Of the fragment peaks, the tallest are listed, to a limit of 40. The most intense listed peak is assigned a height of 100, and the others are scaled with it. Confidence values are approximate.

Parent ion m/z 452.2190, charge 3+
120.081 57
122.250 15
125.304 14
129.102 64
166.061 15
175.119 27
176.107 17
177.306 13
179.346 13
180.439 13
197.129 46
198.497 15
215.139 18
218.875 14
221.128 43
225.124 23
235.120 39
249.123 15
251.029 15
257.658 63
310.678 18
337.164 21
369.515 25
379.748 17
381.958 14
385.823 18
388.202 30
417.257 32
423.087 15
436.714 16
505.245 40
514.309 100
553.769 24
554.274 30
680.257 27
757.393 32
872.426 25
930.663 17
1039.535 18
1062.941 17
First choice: FTPHDNEPGKGR - 99%
Mods: none
Formula: C58H87N19O19
Error: -5.4 ppm
Matched intensity: 55%
Bonds covered: 7 of 11
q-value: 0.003
Protein's organism: Homo sapiens
Matched peaks: y5 514.309, y5^2+ 257.658, immonium F 120.081, a2 221.128, y9^2+ 505.245, PH internal 235.120, y4 417.257, y7 757.393, y10^2+ iso1 554.274, y1 175.119, y8 872.426, y10^3+ 369.515, y10^2+ 553.769, y9^3+ 337.164, y8^2+ 436.714, b2 249.123

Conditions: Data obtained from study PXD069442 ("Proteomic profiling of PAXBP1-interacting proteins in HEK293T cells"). Species: Homo sapiens. The study maps the protein interaction network of the spliceosome assembly factor PAXBP1 in HEK293T cells to understand how it mediates spliceosome assembly and alternative splicing. Sample conditions: strain: HEK293T; material: cells; extract: in-gel tryptic digest of gel slices. The digesting enzyme was trypsin. Spectra were recorded on Orbitrap Fusion using HCD fragmentation.